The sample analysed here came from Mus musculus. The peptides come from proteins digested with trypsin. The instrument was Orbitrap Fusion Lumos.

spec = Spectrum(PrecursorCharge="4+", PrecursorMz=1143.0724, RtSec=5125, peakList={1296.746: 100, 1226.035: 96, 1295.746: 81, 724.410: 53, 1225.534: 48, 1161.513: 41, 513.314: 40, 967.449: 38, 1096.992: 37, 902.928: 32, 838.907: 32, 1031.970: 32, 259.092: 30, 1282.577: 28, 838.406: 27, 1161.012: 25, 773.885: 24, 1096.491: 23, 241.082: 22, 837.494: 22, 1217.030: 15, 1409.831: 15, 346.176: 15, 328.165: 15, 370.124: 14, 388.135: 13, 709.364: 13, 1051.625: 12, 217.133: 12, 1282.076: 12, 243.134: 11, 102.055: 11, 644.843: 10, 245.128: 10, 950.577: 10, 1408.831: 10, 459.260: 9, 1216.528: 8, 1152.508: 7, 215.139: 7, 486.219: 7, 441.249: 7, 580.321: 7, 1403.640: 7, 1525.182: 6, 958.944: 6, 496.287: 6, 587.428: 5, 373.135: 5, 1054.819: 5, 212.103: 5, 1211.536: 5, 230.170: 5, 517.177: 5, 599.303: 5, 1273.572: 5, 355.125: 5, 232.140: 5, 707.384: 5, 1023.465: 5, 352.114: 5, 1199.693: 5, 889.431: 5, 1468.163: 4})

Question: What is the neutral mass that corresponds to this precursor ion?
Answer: (m/z − 1.00728) × 4 = 4568.260 Da.

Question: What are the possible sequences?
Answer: [TMT6plex]-K[TMT6plex]QGEEEEEEEEEEEEEILEENLLPFTIIPNPLAGR, confident

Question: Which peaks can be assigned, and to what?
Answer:
y2 232.140
y5 513.314
y7 724.410
y8 837.494
y9 950.577
y10 1051.625
y12 1295.746
y13 1408.831
b1 587.428
b6^2+ 580.321
b7^2+ 644.843
b8^2+ 709.364
b9^2+ 773.885
b10^2+ 838.406
b11^2+ 902.928
b12^2+ 967.449
b13^2+ 1031.970
b14^2+ 1096.491
b15^2+ 1161.012
b16^2+ 1225.534
b17^2+ 1282.076
y5-NH3 496.287
y7-NH3 707.384
b12-NH3^2+ 958.944
b13-NH3^2+ 1023.465
b15-NH3^2+ 1152.508
b16-H2O^2+ 1216.528
b16-NH3^2+ 1217.030
b17-NH3^2+ 1273.572
internal-PN 212.103
internal-TI 215.139
internal-PF-CO 217.133
internal-EE-H2O 241.082
internal-EI 243.134
internal-PF 245.128
internal-EE 259.092
internal-PFT-H2O 328.165
internal-PFT 346.176
internal-EEN-H2O 355.125
internal-EEE-H2O 370.124
internal-EEN 373.135
internal-EEE 388.135
internal-LPFT 459.260
internal-LEEN 486.219
internal-EEEE 517.177
imm E 102.055
intact tag 230.170
b10^2+ isotope 838.907
b14^2+ isotope 1096.992
b15^2+ isotope 1161.513
b16^2+ isotope 1226.035
b17^2+ isotope 1282.577
y12 isotope 1296.746
y13 isotope 1409.831